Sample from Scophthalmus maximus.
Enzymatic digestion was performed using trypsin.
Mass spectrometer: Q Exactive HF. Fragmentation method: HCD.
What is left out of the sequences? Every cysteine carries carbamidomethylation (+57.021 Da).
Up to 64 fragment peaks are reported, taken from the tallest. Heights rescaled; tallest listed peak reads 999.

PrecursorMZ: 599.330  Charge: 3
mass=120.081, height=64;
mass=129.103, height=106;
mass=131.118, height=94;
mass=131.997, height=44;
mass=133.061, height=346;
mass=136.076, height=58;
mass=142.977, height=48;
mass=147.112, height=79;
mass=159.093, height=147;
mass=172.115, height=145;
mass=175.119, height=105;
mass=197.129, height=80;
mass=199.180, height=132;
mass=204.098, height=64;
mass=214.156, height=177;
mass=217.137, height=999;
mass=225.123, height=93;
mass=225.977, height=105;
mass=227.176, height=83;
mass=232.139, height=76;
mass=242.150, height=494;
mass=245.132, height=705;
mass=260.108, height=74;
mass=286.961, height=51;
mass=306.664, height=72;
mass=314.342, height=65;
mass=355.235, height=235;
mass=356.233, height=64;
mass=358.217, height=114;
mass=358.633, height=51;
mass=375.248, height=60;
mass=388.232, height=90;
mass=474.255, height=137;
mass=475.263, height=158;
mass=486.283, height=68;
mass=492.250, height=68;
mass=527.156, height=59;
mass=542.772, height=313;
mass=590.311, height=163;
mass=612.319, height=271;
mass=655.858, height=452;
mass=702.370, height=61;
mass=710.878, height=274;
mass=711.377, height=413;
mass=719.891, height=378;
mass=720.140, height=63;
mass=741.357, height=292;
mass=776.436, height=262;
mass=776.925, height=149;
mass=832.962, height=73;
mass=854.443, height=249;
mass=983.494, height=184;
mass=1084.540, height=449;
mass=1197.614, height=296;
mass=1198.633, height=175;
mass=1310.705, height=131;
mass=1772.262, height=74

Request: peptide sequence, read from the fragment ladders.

From precursor m/z 599.330 and charge 3+, the neutral mass comes to 1794.968 Da.

y-ion ladder, read starting at the C-terminus, from H2O plus a proton (19.018):
y1 175.119: +156.101 = R
y2 232.139: +57.020 = G
y 388.232: +156.093 = possibly R, or G + V
y 475.263: +87.031 = S
y 612.319: +137.056 = H
y 741.357: +129.038 = E
y 854.443: +113.086 = L/I
y 983.494: +129.051 = E
y 1084.540: +101.046 = T
y 1197.614: +113.074 = L/I
y 1310.705: +113.091 = L/I
Subtracting the last y ion from MH+: 485.27 = a gap, left open

b ladder as read from the N-terminus, with a proton (1.007) as the base:
b2 245.132: +244.125 = possibly F + P, or L/I + M
b3 358.217: +113.085 = L/I
b4 486.283: +128.066 = Q

The steps fix [244.125 Da]LQLLTELEHS[156.093 Da]GR, where a mass stands for residues that they leave open. L stands for leucine or isoleucine, which have the same mass.

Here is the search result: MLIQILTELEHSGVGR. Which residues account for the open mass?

The gap of 244.125 is ML, calculated 244.125.
The gap of 156.093 is GV, calculated 156.090.
Calculated mass 1794.966 Da; observed 1794.968 Da.

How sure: confident
Peak labels:
| m/z | ion |
|---|---|
| 175.119 | y1 |
| 199.180 | internal LI-28 |
| 214.156 | internal IQ-28 |
| 217.137 | a2 |
| 227.176 | internal LI |
| 232.139 | y2 |
| 242.150 | internal IQ |
| 245.132 | b2 |
| 306.664 | y6(2+) |
| 355.235 | internal LIQ |
| 358.217 | b3 |
| 388.232 | y4 |
| 475.263 | y5 |
| 486.283 | b4 |
| 492.250 | y9(2+) |
| 542.772 | y10(2+) |
| 590.311 | y11-18(2+) |
| 612.319 | y6 |
| 655.858 | y12(2+) |
| 710.878 | y13-18(2+) |
| 711.377 | y13-17(2+) |
| 719.891 | y13(2+) |
| 741.357 | y7 |
| 776.436 | y14(2+) |
| 832.962 | y15(2+) |
| 854.443 | y8 |
| 983.494 | y9 |
| 1084.540 | y10 |
| 1197.614 | y11 |
| 1310.705 | y12 |